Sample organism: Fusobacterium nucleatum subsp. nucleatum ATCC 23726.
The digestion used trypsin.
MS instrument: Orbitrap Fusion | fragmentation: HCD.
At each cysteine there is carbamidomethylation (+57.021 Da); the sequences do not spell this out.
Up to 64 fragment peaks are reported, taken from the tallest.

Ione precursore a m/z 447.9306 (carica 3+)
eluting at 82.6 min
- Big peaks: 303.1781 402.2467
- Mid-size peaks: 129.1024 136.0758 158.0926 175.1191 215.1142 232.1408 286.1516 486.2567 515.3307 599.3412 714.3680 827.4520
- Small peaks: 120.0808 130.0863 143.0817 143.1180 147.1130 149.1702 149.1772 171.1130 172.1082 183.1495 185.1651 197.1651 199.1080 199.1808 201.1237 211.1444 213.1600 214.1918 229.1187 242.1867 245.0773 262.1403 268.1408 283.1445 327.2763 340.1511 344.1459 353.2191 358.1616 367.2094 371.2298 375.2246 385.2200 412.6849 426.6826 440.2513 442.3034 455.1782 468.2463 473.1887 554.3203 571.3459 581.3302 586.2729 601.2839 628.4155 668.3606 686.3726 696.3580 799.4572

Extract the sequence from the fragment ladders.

The neutral mass calculated from the precursor m/z 447.9306 and charge 3+ is 1340.770 Da.

The y ions, taken from the C-terminus, build up from water plus a proton (19.018):
y1 175.1191: +156.1013 = R
y2 232.1408: +57.0217 = G
y3 303.1781: +71.0373 = A
y4 402.2467: +99.0686 = V
y5 515.3307: +113.0840 = L/I
y6 628.4155: +113.0848 = L/I
Between the last y ion and the whole peptide (MH+): 713.36 = a gap (residues unknown)

Stepping through the b ions from the N-terminus, beginning from a proton (1.007):
b2 242.1867: +241.1794 = a gap consistent with K + L/I
b3 371.2298: +129.0431 = E
b4 486.2567: +115.0269 = D
b5 599.3412: +113.0845 = L/I
b6 714.3680: +115.0268 = D
b7 827.4520: +113.0840 = L/I

Together the steps give [241.1794]EDLDLLVAGR, with each open stretch written as its mass. Leu and Ile weigh the same, so both are written L.

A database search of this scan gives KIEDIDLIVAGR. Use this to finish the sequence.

241.1794 Da is KI, whose residues add up to 241.179.
The whole peptide comes to 1340.766 Da, against 1340.770 measured.

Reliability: 99%
Fragment matches:
175.1191,y1
232.1408,y2
303.1781,y3
402.2467,y4
515.3307,y5
628.4155,y6
242.1867,b2
371.2298,b3
486.2567,b4
599.3412,b5
714.3680,b6
827.4520,b7
158.0926,y1-17
215.1142,y2-17
286.1516,y3-17
385.2200,y4-17
353.2191,b3-18
468.2463,b4-18
581.3302,b5-18
696.3580,b6-18
214.1918,a2
571.3459,a5
686.3726,a6
799.4572,a7
143.1180,int. VA-28
171.1130,int. VA
185.1651,int. IV-28
201.1237,int. DI-28
213.1600,int. IV
229.1187,int. DI
245.0773,int. ED
340.1511,int. IED-18
344.1459,int. DID
358.1616,int. IED
473.1887,int. EDID